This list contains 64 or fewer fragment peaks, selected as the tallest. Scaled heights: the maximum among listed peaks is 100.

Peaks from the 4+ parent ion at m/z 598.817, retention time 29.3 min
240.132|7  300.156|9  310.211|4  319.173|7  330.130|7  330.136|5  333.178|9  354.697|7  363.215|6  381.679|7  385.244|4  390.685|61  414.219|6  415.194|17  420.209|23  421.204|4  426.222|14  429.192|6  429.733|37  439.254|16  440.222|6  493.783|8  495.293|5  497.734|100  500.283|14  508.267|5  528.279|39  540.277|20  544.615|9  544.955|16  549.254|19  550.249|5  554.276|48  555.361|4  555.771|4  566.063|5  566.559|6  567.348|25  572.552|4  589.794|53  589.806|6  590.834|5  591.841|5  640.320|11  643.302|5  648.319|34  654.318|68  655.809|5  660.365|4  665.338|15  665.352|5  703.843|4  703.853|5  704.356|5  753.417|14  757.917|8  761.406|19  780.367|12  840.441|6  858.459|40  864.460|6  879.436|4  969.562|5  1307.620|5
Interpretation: (+42.01)-SRELHDVDLAEVKPLVEKGES
Chance of being right: 99%
PTMs: acetylation on the N-terminus
Theoretical neutral mass: 2391.2282 Da
Bonds covered: 16 of 20
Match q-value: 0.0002
Source protein: Protein NDRG1 (Ndrg1, Q62433)
Location: 2-22
Neutral mass: 2391.239 Da
Residues whose order the peaks leave open: R2-E3, K18-S21
Peaks accounted for: DLA internal (300.156) | PLV internal (310.211) | DVD internal (330.130) | b5++ (333.178) | b6-H2O++ (381.679) | b6++ (390.685) | b3 (415.194) | y4 (420.209) | y8++ (429.733) | PLVE internal (439.254) | b7++ (440.222) | y9++ (493.783) | b8++ (497.734) | a4 (500.283) | b4 (528.279) | b14+++ (544.615) | b14+++ isotope (544.955) | y5 (549.254) | b9++ (554.276) | y20++++ (566.559) | PLVEK internal (567.348) | b10++ (589.794) | y6 (648.319) | b11++ (654.318) | b5 (665.338) | b12++ (703.853) | b12++ isotope (704.356) | y7 (761.406) | b6 (780.367) | y8-H2O (840.441) | y8 (858.459) | y16++ (864.460) | b7 (879.436) | b11 (1307.620)

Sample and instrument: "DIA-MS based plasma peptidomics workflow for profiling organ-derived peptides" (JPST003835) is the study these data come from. Biological source: Mus musculus. Experimental condition: material: pancreas; extract: endogenous peptide extract. No protease was used to prepare these peptides. Which instrument? timsTOF HT.